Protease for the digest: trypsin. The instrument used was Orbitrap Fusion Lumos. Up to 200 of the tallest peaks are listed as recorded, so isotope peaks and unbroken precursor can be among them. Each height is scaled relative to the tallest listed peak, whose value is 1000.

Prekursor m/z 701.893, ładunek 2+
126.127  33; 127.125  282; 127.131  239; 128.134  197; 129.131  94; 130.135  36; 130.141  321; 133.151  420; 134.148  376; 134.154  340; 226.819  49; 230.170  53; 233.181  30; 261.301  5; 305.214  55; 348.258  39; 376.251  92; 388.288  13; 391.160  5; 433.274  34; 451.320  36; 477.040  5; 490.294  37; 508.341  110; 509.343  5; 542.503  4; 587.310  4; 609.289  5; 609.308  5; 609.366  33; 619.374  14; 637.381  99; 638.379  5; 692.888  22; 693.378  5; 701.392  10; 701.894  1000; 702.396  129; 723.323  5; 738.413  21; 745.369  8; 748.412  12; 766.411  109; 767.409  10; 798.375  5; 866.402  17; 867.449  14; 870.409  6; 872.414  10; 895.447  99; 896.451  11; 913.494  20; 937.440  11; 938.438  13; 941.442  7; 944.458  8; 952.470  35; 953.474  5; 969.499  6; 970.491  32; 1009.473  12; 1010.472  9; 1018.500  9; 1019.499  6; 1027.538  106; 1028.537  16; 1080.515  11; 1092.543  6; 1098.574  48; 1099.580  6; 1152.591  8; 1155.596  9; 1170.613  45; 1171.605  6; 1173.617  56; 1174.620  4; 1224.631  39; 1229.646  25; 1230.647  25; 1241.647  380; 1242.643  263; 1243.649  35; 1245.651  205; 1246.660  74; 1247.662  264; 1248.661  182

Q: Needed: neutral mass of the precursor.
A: 1401.771 Da, found by subtracting 1.00728 from the m/z and multiplying the difference by 2.

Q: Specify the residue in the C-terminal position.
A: Residue: lysine (K).

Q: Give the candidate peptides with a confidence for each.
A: [TMTpro]-AGGFEEGK[TMTpro] [99%]

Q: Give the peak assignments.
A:
| m/z | ion |
|---|---|
| 126.127 | reporter ion |
| 127.125 | reporter ion |
| 127.131 | reporter ion |
| 128.134 | reporter ion |
| 129.131 | reporter ion |
| 130.135 | reporter ion |
| 130.141 | reporter ion |
| 133.151 | reporter ion |
| 134.148 | reporter ion |
| 134.154 | reporter ion |
| 305.214 | cleaved tag |
| 348.258 | a1+ |
| 376.251 | b1+ |
| 391.160 | internal GGFE |
| 433.274 | b2+ |
| 451.320 | y1+ |
| 490.294 | b3+ |
| 508.341 | y2+ |
| 509.343 | y2+ isotope |
| 619.374 | y3-H2O+ |
| 637.381 | y3+ |
| 638.379 | y3+ isotope |
| 692.888 | prec-H2O++ |
| 693.378 | prec-NH3++ |
| 701.894 | prec++ |
| 702.396 | prec++ isotope |
| 738.413 | a5+ |
| 748.412 | y4-H2O+ |
| 766.411 | b5+ |
| 767.409 | b5+ isotope |
| 867.449 | a6+ |
| 895.447 | b6+ |
| 896.451 | b6+ isotope |
| 913.494 | y5+ |
| 952.470 | b7+ |
| 953.474 | b7+ isotope |
| 1027.538 | y7+ |
| 1028.537 | y7+ isotope |